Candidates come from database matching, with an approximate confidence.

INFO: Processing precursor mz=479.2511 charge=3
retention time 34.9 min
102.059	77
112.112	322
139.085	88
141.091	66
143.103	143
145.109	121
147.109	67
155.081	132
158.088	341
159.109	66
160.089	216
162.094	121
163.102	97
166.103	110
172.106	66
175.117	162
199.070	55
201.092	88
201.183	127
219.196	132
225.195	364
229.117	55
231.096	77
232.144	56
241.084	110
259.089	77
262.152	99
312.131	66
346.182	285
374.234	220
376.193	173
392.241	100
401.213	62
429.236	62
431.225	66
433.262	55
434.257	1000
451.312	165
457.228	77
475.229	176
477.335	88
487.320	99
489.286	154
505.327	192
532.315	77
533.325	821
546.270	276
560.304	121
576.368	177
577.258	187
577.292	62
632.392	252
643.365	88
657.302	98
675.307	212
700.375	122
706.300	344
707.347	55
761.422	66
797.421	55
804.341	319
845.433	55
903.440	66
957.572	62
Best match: [iTRAQ8plex]-EVVEEAENGR 0.99
PTMs: an iTRAQ 8-plex tag on the N-terminus; Molecular formula: C52[13C]7H98N17[15N]O23; Precursor mass error: +4.0 ppm; Share of listed intensity explained: 40%; Cleavages seen: 9 of 9; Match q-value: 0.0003; Protein's organism: Homo sapiens
Matched peaks: 175.117 = y1, 232.144 = y2, 346.182 = y3, 434.257 = b1, 457.228 = int(VVEE), 475.229 = y4, 505.327 = a2, 533.325 = b2, 546.270 = y5, 632.392 = b3, 657.302 = y6-18, 675.307 = y6, 761.422 = b4, 804.341 = y7

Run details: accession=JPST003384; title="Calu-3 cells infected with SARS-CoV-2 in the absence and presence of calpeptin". The sample derives from Homo sapiens. For digestion, trypsin was used. Which instrument? TripleTOF 5600.